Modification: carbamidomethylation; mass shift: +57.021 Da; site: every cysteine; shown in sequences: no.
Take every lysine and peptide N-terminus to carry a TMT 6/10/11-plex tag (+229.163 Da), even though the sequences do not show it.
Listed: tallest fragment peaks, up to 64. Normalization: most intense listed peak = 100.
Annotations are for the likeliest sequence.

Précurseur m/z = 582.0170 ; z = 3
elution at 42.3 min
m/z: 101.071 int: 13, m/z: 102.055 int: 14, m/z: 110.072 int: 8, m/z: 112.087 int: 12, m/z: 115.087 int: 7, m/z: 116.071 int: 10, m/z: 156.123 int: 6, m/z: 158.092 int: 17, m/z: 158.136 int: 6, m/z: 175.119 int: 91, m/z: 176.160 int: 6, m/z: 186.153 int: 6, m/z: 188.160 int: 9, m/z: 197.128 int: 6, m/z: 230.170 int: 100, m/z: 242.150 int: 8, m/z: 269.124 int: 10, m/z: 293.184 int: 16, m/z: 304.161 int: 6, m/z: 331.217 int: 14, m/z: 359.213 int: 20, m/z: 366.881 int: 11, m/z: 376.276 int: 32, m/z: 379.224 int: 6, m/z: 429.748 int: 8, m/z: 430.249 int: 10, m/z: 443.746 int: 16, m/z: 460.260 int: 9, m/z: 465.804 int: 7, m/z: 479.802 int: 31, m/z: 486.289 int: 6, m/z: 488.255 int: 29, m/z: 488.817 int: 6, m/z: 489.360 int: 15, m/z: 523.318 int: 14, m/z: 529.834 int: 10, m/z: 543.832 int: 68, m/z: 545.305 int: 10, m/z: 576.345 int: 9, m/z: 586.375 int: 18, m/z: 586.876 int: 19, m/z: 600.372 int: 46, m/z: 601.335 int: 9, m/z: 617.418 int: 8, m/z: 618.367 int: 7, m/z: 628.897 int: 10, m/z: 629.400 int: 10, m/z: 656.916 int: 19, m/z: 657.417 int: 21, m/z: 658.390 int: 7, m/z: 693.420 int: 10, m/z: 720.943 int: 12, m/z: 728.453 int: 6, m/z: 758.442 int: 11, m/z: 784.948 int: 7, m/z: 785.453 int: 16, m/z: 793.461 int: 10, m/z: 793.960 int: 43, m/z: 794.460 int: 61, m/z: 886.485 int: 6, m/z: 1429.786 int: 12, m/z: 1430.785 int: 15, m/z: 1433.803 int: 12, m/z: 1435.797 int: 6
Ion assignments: immonium Q = 101.071, immonium E = 102.055, immonium R-NH3 = 112.087, y1-NH3 = 158.092, y1 = 175.119, intact tag = 230.170, internal-QI = 242.150, y2 = 304.161, a1 = 331.217, b1 = 359.213, a2 = 460.260, b4++ = 479.802, b2 = 488.255, b5++ = 543.832, y4 = 545.305, parent-NH3+++ = 576.345, b6++ = 600.372, b3 = 601.335, y8++ = 628.897, y8++ iso1 = 629.400, b7++ = 656.916, b7++ iso1 = 657.417, y5 = 658.390, y9++ = 693.420, b8++ = 720.943, internal-ELKQ = 728.453
Proposed sequence: EELKQILQER (0.99)
Monoisotopic mass: 1743.0296 Da; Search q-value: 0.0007; Protein: Rab-interacting lysosomal protein (Rilp, Q5ND29); Residues: 225-234; Observed mass: 1743.029 Da; Residues the ladder does not order: none

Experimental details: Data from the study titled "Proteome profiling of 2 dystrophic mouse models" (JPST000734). The sample was taken from Mus musculus. Recorded for this sample: strain: C57BL/6 background; material: tibialis anterior muscle; health: mixed: healthy and Duchenne muscular dystrophy models; multiplexed genotypes: wild type, mdx, mdx52 (3 mice each); fraction: IEF fraction 63. Proteolytic enzyme: trypsin. Recorded with HCD fragmentation (instrument: Q Exactive).